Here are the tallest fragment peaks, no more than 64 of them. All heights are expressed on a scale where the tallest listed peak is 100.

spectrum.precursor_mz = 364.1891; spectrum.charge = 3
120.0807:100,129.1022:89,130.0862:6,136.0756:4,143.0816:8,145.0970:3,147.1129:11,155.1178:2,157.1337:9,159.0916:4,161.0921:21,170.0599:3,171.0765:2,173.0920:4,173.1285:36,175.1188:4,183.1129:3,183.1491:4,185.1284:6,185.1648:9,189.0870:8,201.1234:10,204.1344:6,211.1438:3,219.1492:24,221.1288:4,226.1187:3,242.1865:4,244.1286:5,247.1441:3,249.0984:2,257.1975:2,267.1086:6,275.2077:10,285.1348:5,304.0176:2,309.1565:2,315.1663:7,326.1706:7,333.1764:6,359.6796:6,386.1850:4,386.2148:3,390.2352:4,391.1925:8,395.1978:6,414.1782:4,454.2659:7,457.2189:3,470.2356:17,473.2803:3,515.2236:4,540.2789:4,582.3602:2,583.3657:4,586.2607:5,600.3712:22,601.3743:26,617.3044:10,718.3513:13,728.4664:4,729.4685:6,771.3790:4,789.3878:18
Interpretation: TSLATFHEGK (prob. 99%)
Modifications: none
Theoretical neutral mass: 1089.5455 Da
Explained intensity: 55%
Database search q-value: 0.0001
Source protein: WD repeat and FYVE domain-containing protein 1 (WDFY1, Q8IWB7)
Neutral mass: 1089.545 Da
Peak annotations: immonium F 120.0807, y1-H2O+ 129.1022, y1-NH3+ 130.0862, y1+ 147.1129, a2+ 161.0921, b2-H2O+ 171.0765, b2+ 189.0870, y2+ 204.1344, y5++ 309.1565, y3-H2O+ 315.1663, y3+ 333.1764, y6++ 359.6796, internal TFH 386.1850, y7++ 395.1978, internal FHE 414.1782, internal ATFH 457.2189, y4+ 470.2356, internal TFHE 515.2236, y5+ 617.3044, y6+ 718.3513, y7-H2O+ 771.3790, y7+ 789.3878

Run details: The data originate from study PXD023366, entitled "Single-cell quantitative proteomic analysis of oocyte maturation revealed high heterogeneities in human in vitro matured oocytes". Species sampled: Homo sapiens. Sample details: material: oocyte (single cell); time: germinal vesicle stage; treatment: none (immature). Proteins were digested with trypsin. Acquisition details: instrument Q Exactive HF, fragmentation HCD.